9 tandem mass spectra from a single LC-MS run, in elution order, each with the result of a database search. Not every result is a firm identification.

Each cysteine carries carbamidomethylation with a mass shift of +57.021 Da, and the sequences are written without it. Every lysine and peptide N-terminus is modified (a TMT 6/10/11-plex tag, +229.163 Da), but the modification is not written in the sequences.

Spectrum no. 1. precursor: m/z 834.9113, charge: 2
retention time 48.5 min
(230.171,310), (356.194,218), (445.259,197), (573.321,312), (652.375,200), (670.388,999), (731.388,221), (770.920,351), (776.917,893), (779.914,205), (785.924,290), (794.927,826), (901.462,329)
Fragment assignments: 670.39 is y6+ | 445.26 is b3+ +SGA | 573.32 is b4+ +Q | 731.39 is b6+ +AS | 356.19 is y3-NH3+ | 652.38 is y6-H2O+ | 901.46 is b8-H3PO4+ | 785.92 is p-H3PO4++ | 230.17 is intact tag
Candidate: SGAQASST(ph)PLSPTR [0.80]; or SGAQASS(ph)TPLSPTR [0.10]

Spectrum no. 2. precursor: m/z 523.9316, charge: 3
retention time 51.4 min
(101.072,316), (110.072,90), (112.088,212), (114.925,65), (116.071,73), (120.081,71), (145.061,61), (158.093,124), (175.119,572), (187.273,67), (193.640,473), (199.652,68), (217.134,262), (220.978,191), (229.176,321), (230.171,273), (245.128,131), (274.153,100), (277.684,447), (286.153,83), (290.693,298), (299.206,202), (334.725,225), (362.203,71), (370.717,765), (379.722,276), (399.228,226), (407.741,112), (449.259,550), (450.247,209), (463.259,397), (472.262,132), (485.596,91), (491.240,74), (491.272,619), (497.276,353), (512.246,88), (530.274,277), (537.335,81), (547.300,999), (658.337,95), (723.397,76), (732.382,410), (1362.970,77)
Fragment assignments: 175.12 is y1+ +R | 450.25 is y3+ +FQ | 547.30 is y4+ +P | 274.15 is y4++ | 732.38 is y6+ +GQ | 193.64 is b1++ +R | 512.25 is b7++ | 158.09 is y1-NH3+ | 286.15 is y2-NH3+ | 530.27 is y4-NH3+ | 658.34 is y5-NH3+ | 277.68 is b3-H3PO4++ | 370.72 is b5-H3PO4++ | 399.23 is b6-H3PO4++ | 463.26 is b7-H3PO4++ | 491.27 is p-H3PO4+++ | 217.13 is int. PF-CO | 245.13 is int. PF | 101.07 is immonium Q | 112.09 is immonium R-NH3 | 120.08 is immonium F | 230.17 is intact tag
Candidate: RVS(ph)ADGQPFQR [0.99]
Precursor mass error: +4.2 ppm

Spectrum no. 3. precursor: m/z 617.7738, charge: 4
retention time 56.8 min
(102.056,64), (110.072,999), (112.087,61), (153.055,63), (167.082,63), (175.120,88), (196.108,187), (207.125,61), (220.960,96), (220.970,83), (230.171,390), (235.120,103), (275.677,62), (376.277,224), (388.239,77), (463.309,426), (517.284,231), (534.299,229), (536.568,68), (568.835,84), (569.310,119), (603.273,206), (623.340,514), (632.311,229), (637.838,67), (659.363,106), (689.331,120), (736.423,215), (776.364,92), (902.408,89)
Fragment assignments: 376.28 is y1+ +K | 463.31 is y2+ +S | 623.34 is y3+ +C | 736.42 is y4+ +L | 534.30 is y7++ +PPH | 388.24 is b2+ +GT | 517.28 is b3+ +E | 632.31 is b4+ +D | 689.33 is b5+ +G | 776.36 is b6+ +S | 902.41 is b8-H3PO4+ | 207.13 is int. PH-CO | 235.12 is int. PH | 102.06 is immonium E | 110.07 is immonium H | 230.17 is intact tag
Candidate: GTEDGSGS(ph)PHS(ph)PPHLCSK [0.95]
Precursor mass error: +0.6 ppm

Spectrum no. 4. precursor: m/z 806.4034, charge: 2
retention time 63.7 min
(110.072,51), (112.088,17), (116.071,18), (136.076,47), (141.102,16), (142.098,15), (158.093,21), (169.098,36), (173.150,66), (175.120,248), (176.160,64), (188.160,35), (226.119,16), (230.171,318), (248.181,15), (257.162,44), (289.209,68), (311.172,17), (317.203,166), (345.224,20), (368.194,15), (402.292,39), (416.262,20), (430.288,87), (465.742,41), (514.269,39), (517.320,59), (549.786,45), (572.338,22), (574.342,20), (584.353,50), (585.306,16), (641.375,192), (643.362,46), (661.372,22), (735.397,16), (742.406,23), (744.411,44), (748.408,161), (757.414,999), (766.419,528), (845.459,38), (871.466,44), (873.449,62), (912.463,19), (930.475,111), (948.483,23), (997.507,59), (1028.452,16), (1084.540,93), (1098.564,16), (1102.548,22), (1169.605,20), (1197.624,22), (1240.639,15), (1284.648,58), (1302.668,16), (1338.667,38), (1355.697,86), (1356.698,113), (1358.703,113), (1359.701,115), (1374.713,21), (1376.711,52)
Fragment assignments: 175.12 is y1+ +R | 345.22 is y3+ +AV | 416.26 is y4+ +A | 584.35 is y6+ +PA | 641.38 is y7+ +G | 871.47 is y9+ +TE | 317.20 is b1+ +S | 430.29 is b2+ +L | 517.32 is b3+ +S | 574.34 is b4+ +G | 1028.45 is b8+ | 158.09 is y1-NH3+ | 257.16 is y2-NH3+ | 997.51 is y11-H3PO4+ | 1084.54 is y12-H3PO4+ | 1197.62 is y13-H3PO4+ | 643.36 is b5-H3PO4+ | 744.41 is b6-H3PO4+ | 873.45 is b7-H3PO4+ | 930.48 is b8-H3PO4+ | 1098.56 is b10-H3PO4+ | 1169.61 is b11-H3PO4+ | 1240.64 is b12-H3PO4+ | 289.21 is a1+ | 402.29 is a2+ | 757.41 is p-H3PO4++ | 141.10 is int. PA-CO | 169.10 is int. PA | 226.12 is int. GPA | 311.17 is int. PAAA | 112.09 is immonium R-NH3 | 230.17 is intact tag
Candidate: SLSGS(ph)TEGPAAAVR [0.85]; or SLSGST(ph)EGPAAAVR [0.15]
Precursor mass error: +3.4 ppm

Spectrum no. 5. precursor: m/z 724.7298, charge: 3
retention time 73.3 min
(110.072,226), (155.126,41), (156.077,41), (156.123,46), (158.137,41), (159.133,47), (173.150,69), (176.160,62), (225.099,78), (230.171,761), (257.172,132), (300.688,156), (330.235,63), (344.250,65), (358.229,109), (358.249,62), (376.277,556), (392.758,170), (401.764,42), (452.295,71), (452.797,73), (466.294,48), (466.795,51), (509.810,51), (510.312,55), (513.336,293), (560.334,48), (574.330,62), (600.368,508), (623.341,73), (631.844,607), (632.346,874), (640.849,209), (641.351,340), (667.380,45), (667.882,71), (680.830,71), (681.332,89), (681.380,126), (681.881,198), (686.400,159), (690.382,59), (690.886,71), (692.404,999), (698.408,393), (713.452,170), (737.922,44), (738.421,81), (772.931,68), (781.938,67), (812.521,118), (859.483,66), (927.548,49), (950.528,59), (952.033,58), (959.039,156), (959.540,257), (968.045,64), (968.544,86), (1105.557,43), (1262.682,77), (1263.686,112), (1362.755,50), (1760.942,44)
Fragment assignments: 376.28 is y1+ +K | 513.34 is y2+ +H | 257.17 is y2++ | 600.37 is y3+ +S | 300.69 is y3++ | 713.45 is y4+ +I | 812.52 is y5+ +V | 927.55 is y6+ +D | 358.23 is b1+ +Q | 358.25 is b2++ +K | 680.83 is b7++ | 392.76 is b3-H3PO4++ | 466.29 is b4-H3PO4++ | 509.81 is b5-H3PO4++ | 574.33 is b6-H3PO4++ | 1262.68 is b7-H3PO4+ | 631.84 is b7-H3PO4++ | 681.38 is b8-H3PO4++ | 737.92 is b9-H3PO4++ | 330.24 is a1+ | 110.07 is immonium H | 230.17 is intact tag | 466.80 is b4-H3PO4++ iso1 | 510.31 is b5-H3PO4++ iso1 | 632.35 is b7-H3PO4++ iso1 | 681.33 is b7++ iso1 | 681.88 is b8-H3PO4++ iso1 | 1263.69 is b7-H3PO4+ iso1
Candidate: QKS(ph)FSEDVISHK [0.95]; or QKSFS(ph)EDVISHK [0.05]
Precursor mass error: +3.7 ppm

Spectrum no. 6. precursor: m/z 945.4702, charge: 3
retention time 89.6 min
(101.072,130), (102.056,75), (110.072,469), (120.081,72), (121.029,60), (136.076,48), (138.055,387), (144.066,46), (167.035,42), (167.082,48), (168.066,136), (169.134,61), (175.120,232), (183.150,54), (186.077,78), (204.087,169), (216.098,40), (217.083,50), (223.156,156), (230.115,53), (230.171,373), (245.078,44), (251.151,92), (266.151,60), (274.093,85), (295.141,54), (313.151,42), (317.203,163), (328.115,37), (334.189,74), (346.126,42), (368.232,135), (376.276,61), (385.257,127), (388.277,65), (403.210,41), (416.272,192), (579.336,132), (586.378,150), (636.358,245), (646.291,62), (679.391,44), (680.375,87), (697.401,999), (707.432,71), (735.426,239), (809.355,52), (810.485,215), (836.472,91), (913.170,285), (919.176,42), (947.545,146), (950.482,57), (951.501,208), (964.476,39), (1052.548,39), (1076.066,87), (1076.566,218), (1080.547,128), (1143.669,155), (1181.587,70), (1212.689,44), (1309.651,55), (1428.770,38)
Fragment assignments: 175.12 is y1+ +R | 385.26 is y3+ +PI | 697.40 is y6+ +PSQ | 810.49 is y7+ +I | 947.55 is y8+ +H | 1143.67 is y10+ +PV | 317.20 is b1+ +S | 416.27 is b2+ +V | 579.34 is b3+ +Y | 636.36 is b4+ +G | 735.43 is b5+ +V | 836.47 is b6+ +T | 951.50 is b7+ +D | 1080.55 is b8+ +E | 1181.59 is b9+ +T | 1309.65 is b10+ +Q | 368.23 is y3-NH3+ | 679.39 is y6-H2O+ | 680.38 is y6-NH3+ | 1212.69 is y11-H3PO4+ | 388.28 is a2+ | 707.43 is a5+ | 1052.55 is a8+ | 216.10 is int. QS | 217.08 is int. TD | 223.16 is int. HI-CO | 230.12 is int. TQ | 245.08 is int. DE | 251.15 is int. HI | 295.14 is int. PSQ-H2O | 313.15 is int. PSQ | 328.12 is int. TDE-H2O | 334.19 is int. PVH | 346.13 is int. TDE | 101.07 is immonium Q | 102.06 is immonium E | 110.07 is immonium H | 136.08 is immonium Y | 230.17 is intact tag
Candidate: SVYGVTDETQSQS(ph)PVHIPSQPIR [0.95]
Precursor mass error: +1.3 ppm

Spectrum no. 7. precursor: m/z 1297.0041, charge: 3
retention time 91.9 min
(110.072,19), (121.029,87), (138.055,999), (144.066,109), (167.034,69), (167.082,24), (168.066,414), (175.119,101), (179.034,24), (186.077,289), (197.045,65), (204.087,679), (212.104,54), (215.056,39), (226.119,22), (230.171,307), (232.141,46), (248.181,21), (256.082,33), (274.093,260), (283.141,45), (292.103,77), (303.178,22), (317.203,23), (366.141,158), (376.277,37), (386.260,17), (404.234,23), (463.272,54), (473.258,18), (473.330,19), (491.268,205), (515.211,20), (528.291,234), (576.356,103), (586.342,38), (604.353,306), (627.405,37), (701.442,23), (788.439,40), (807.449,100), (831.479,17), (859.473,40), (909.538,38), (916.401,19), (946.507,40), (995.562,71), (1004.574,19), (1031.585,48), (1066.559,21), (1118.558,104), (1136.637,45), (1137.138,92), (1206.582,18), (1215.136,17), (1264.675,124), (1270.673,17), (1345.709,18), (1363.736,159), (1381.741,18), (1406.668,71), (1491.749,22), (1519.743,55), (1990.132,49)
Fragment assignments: 175.12 is y1+ +R | 232.14 is y2+ +G | 303.18 is y3+ +A | 528.29 is y5+ +PQ | 317.20 is b1+ +S | 404.23 is b2+ +S | 491.27 is b3+ +S | 604.35 is b4+ +L | 788.44 is b6+ +PS | 859.47 is b7+ +A | 946.51 is b8+ +S | 1118.56 is b10+ +GD | 1406.67 is b13+ +SSN | 1519.74 is b14+ +L | 807.45 is y8-H3PO4+ | 1066.56 is y11-H3PO4+ | 1363.74 is y14-H3PO4+ | 1990.13 is y18-H3PO4+ | 995.56 is y18-H3PO4++ | 1136.64 is y21-H3PO4++ | 473.26 is b3-H2O+ | 586.34 is b4-H2O+ | 463.27 is a3+ | 576.36 is a4+ | 831.48 is a7+ | 1491.75 is a14+ | 283.14 is int. PNA | 515.21 is int. PSASGD | 627.41 is int. PATK | 230.17 is intact tag | 1137.14 is y21-H3PO4++ iso1
Candidate: SSSLPSASGDSSNLPNAPATKPSIASTPLS(ph)PQAGR [0.90]
Precursor mass error: +6.0 ppm

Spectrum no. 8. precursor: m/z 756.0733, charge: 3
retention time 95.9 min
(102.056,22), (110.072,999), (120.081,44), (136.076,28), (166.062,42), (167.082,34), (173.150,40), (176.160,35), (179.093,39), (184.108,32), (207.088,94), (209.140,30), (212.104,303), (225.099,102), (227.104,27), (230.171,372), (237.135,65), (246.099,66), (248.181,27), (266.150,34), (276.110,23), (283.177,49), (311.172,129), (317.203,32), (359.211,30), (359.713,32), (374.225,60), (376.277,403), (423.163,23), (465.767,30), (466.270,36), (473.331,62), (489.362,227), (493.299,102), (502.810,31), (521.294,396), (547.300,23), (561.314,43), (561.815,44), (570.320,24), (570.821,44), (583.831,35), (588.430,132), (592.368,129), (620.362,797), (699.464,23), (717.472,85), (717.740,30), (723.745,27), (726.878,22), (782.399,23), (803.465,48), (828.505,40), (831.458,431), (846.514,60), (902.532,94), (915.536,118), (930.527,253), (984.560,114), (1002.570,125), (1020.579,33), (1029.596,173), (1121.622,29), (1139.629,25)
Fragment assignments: 376.28 is y1+ +K | 489.36 is y2+ +I | 588.43 is y3+ +V | 717.47 is y4+ +E | 846.51 is y5+ +E | 317.20 is b1+ +S | 374.23 is b2+ +G | 521.29 is b3+ +F | 620.36 is b4+ +V | 831.46 is b6+ +PN | 930.53 is b7+ +V | 1029.60 is b8+ +V | 583.83 is b9++ +H | 699.46 is y4-H2O+ | 828.51 is y5-H2O+ | 915.54 is y6-H3PO4+ | 1002.57 is y7-H3PO4+ | 1139.63 is y8-H3PO4+ | 570.32 is y8-H3PO4++ | 493.30 is a3+ | 592.37 is a4+ | 803.47 is a6+ | 902.53 is a7+ | 184.11 is int. PN-CO | 207.09 is int. HS-H2O | 209.14 is int. VH-CO | 212.10 is int. PN | 225.10 is int. HS | 237.14 is int. VH | 311.17 is int. VPN | 547.30 is int. PNVVH | 102.06 is immonium E | 110.07 is immonium H | 120.08 is immonium F | 230.17 is intact tag
Candidate: SGFVPNVVHSS(ph)EEVIK [0.90]; or SGFVPNVVHS(ph)SEEVIK [0.10]
Precursor mass error: +7.4 ppm

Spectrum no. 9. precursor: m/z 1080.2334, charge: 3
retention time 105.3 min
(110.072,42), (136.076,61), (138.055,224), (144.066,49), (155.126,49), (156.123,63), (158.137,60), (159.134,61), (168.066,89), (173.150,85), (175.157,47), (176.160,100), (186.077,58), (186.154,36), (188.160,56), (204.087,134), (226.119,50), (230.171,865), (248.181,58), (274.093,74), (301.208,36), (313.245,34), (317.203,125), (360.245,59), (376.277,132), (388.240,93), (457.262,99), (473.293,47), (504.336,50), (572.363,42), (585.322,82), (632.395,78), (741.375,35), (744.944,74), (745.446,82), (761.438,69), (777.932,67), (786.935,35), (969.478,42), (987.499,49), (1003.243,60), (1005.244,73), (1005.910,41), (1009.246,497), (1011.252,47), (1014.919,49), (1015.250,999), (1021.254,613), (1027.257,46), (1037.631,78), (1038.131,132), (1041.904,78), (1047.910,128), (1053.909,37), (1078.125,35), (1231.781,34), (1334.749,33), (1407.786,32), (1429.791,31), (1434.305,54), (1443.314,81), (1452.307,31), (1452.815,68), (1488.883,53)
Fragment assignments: 376.28 is y1+ +K | 504.34 is y2+ +Q | 632.40 is y3+ +Q | 761.44 is y4+ +E | 1231.78 is y6+ +LK | 1488.88 is y8+ +QE | 744.94 is y8++ | 1037.63 is y11++ +KLD | 317.20 is b1+ +S | 388.24 is b2+ +A | 457.26 is b3-H3PO4+ | 585.32 is b4-H3PO4+ | 360.25 is a2+ | 230.17 is intact tag | 745.45 is y8++ iso1 | 1038.13 is y11++ iso1
Candidate: SAS(ph)QS(ph)SLDKLDQELKEQQK [0.45]; or SAS(ph)QSS(ph)LDKLDQELKEQQK [0.35]; or SASQS(ph)S(ph)LDKLDQELKEQQK [0.05]

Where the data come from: Species sampled: Mus musculus. The sample: method: TMT labelled, phosphopeptide enrichment, LC-MS/MS. The protease here was trypsin. Frag. method: HCD.